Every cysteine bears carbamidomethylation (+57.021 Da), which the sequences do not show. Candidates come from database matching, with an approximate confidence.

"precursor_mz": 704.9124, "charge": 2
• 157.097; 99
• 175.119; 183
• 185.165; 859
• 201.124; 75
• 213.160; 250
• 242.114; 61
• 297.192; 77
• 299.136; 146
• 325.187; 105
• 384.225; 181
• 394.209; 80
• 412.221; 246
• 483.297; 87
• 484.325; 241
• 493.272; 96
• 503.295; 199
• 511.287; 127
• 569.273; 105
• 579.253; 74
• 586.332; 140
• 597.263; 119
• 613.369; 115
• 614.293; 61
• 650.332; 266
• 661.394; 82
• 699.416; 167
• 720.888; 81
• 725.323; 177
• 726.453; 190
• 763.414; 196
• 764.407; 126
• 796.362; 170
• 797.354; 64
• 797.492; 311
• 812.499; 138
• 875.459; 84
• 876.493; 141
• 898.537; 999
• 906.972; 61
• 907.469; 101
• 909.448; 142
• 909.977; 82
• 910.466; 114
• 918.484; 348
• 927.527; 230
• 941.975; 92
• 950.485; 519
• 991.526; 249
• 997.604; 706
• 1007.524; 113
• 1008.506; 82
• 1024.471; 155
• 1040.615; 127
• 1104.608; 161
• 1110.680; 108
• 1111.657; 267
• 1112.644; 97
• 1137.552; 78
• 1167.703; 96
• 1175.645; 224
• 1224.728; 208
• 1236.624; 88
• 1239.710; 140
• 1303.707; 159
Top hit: SPGGLVTALEPVLR (prob. 99%)
Modifications: none; Chemical formula: C63H109N17O19; Precursor mass error: +1.2 ppm; Matched intensity: 38%; From protein: Trehalose-6-phosphate synthase (otsA, P9WN11); Protein positions: 46-59
Annotated peaks: {"175.119": "y1", "484.325": "y4", "613.369": "y5", "726.453": "y6", "797.492": "y7", "898.537": "y8", "997.604": "y9", "1110.680": "y10", "1167.703": "y11", "1224.728": "y12", "661.394": "y13++", "242.114": "b3", "299.136": "b4", "412.221": "b5", "511.287": "b6", "394.209": "b5-H2O", "493.272": "b6-H2O", "157.097": "a2", "384.225": "a5", "483.297": "a6", "325.187": "internal PGGL"}
Probable second peptide in the scan: VLSGLDSHQAIDLLM(ox)SQLR/3 at m/z 704.71, with b2 213.160, y4 503.295, y5 650.332, y6 763.414, y7 876.493, y8 991.526, b10 1008.506, y9 1104.608, y10 1175.645, b12 1236.624, y11 1303.707

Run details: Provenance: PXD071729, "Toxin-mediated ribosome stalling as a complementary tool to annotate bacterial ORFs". The sample material stems from Mycobacterium tuberculosis H37Rv. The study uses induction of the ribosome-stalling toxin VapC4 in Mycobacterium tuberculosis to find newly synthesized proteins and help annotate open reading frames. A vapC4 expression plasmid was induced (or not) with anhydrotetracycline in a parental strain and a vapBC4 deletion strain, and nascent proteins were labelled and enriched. The proteins had been digested by trypsin. Instrument used: Orbitrap Eclipse.